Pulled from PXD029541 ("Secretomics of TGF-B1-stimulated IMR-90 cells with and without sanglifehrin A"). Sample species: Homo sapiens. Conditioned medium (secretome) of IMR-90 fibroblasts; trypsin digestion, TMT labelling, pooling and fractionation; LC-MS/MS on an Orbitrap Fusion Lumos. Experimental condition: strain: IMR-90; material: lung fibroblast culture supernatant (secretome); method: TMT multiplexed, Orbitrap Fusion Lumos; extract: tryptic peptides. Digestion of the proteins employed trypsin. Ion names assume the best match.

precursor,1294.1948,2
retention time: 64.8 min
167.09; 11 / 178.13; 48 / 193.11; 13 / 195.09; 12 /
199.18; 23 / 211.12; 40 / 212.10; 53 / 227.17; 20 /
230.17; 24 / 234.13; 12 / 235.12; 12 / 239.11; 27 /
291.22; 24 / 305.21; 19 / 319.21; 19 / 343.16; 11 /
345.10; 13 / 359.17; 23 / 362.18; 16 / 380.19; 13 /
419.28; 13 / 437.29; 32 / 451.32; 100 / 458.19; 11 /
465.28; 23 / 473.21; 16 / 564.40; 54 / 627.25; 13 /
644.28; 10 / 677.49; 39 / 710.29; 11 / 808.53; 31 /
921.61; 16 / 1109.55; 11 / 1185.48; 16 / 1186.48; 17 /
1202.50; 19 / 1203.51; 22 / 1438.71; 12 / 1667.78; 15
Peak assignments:
mz,ion
451.32,y1+ +K(+304.21)
564.40,y2+ +I
677.49,y3+ +L
808.53,y4+ +M
921.61,y5+ +I
227.17,b2+ +II
465.28,b4+ +TH
199.18,a2+
437.29,a4+
343.16,internal LDN
345.10,internal DND
359.17,internal PNF
458.19,internal LDND
473.21,internal PNFN
644.28,internal PNFNGN
305.21,whole tag
Peptide call: IITHPNFNGNTLDNDIMLIK(+304.21) (prob. 0.90)
Mods: a TMTpro tag on K20
Molecular formula: C109[13C]7H188N28[15N]2O34S
Calculated mass: 2586.3800 Da
Share of listed intensity explained: 48%
Bonds covered: 7 of 19
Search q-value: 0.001
Species: Sus scrofa
Measured neutral mass: 2586.375 Da
Order not shown by the fragments: T3-H4, P5-D15